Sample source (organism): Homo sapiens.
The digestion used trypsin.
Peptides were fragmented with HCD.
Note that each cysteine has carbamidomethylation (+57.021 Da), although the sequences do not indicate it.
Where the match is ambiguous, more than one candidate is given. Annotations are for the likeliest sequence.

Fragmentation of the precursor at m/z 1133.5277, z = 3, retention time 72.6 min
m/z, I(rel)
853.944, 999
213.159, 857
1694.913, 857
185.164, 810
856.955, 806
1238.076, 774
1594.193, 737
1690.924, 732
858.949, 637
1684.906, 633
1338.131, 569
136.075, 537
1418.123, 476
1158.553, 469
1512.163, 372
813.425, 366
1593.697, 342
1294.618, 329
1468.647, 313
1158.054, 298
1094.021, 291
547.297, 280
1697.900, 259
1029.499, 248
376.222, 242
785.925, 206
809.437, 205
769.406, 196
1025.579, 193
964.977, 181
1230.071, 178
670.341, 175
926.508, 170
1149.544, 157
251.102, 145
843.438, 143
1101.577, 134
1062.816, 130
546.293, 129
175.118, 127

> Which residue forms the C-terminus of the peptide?
It is arginine (R).

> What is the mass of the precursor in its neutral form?
It is 3397.561 Da, since (m/z − 1.00728) × 3 gives that value.

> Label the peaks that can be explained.
213.159 -> b2 | 185.164 -> a2 | 1238.076 -> y21(2+) | 1594.193 -> y27(2+) M+1 | 1338.131 -> y23(2+) | 136.075 -> immonium Y | 1418.123 -> y24(2+) | 1158.553 -> y20(2+) M+1 | 1512.163 -> y26(2+) | 1593.697 -> y27(2+) | 1294.618 -> y22(2+) | 1468.647 -> y25(2+) | 1158.054 -> y20(2+) | 1094.021 -> y19(2+) | 547.297 -> y5 | 1029.499 -> y18(2+) | 376.222 -> b3 | 785.925 -> y14(2+) | 964.977 -> y17(2+) | 1149.544 -> y20-NH3(2+) | 251.102 -> int YS | 843.438 -> y15(2+) | 1101.577 -> y10 | 546.293 -> b5-H2O | 175.118 -> y1

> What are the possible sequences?
LVYSTCSLCQEENEDVVRDALQQNPGAFR
Probability: 99%